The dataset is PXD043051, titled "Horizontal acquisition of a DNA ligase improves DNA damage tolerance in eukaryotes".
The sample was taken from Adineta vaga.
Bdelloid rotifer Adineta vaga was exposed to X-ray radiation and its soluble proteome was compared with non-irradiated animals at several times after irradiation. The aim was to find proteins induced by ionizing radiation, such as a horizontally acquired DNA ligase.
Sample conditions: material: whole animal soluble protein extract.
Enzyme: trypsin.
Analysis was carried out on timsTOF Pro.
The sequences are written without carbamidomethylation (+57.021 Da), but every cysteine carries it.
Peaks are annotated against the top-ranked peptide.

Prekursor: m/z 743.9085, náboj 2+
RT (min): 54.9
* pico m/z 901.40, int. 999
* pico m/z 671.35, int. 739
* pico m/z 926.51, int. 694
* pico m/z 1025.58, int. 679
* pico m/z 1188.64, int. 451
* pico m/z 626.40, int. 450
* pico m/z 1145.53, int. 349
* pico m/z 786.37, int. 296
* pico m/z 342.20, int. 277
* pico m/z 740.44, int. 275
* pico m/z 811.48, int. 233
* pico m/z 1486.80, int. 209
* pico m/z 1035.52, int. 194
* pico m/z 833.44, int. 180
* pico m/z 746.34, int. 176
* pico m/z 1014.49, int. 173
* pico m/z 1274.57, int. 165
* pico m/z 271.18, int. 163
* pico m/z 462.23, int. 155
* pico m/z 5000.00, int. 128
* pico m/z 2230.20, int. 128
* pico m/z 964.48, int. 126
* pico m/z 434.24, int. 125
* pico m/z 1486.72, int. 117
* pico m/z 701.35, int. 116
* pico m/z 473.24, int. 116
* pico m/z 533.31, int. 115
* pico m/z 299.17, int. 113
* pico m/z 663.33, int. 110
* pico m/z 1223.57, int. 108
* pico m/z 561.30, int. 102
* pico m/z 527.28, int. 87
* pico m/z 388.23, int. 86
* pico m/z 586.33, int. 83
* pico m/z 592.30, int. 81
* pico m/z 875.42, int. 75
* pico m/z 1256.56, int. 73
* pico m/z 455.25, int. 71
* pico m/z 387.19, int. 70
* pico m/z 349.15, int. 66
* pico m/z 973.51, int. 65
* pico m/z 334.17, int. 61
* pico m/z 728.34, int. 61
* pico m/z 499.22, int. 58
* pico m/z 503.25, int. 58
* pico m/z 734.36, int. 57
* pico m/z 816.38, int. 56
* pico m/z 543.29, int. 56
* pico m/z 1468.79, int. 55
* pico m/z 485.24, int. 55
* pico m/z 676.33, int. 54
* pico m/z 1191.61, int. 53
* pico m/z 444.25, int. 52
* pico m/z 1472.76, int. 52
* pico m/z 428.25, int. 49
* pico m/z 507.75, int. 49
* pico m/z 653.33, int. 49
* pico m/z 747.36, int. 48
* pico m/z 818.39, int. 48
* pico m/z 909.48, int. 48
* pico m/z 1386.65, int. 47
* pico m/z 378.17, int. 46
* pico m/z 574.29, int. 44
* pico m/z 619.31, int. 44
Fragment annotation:
y5	626.40
y6 +N	740.44
y7 +A	811.48
y8 +D	926.51
y9 +V	1025.58
y10 +Y	1188.64
b4	299.17
b5 +Y	462.23
b6 +V	561.30
b7 +D	676.33
b8 +A	747.36
y2-17	271.18
y8-17	909.48
y8-17^2+	455.25
b6-18	543.29
a5	434.24
a6	533.31
prec	1486.80
internal GLY	334.17
internal YVD	378.17
Candidates, best first: {"GAGLYVDANPQIIR": 0.90}
Molecular formula: C66H107N19O20; Monoisotopic mass: 1485.7940 Da; Bonds covered: 6 of 13; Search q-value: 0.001
Likely also present: VIEMIDDPADNVR/2 at m/z 743.87, with b3 342.20, y3 388.23, b4 473.24, y4 503.25, y5 574.29, b5 586.33, y6 671.35, b6 701.35, y7 786.37, b7 816.38, y8 901.40, y9 1014.49, y10 1145.53, y11 1274.57